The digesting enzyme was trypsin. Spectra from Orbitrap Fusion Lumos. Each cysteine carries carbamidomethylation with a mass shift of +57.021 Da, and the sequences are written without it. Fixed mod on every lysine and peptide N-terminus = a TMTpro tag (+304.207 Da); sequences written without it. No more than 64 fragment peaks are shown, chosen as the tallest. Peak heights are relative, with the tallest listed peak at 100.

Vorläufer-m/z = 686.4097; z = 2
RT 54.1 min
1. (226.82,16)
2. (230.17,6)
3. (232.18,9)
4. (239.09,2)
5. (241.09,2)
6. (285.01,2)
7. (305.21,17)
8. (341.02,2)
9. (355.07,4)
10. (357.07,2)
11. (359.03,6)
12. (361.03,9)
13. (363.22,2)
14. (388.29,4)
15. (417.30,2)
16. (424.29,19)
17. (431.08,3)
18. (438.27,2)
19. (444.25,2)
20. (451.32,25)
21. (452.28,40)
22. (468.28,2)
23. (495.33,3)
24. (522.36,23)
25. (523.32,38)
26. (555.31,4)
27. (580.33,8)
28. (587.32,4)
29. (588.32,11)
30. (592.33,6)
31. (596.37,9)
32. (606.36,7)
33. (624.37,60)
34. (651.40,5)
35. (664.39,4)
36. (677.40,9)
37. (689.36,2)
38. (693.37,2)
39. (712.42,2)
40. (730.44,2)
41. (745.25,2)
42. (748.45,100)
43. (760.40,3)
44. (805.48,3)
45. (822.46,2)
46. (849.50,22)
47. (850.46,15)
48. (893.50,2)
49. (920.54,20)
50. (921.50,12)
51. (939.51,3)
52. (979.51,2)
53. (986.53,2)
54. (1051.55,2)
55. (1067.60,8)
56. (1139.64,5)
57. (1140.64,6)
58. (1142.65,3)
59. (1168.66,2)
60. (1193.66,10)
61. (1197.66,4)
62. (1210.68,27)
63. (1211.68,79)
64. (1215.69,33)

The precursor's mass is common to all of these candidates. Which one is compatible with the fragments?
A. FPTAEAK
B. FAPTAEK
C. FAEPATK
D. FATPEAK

Candidate D.

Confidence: 99%
Ion assignments:
305.21  tag ion
424.29  a1
451.32  y1
452.28  b1
495.33  a2
522.36  y2
523.32  b2
596.37  a3
606.36  b3-18
624.37  b3
651.40  y3
677.40  precursor-18^2
730.44  y4-18
748.45  y4
822.46  a5
849.50  y5
850.46  b5
893.50  a6
920.54  y6
921.50  b6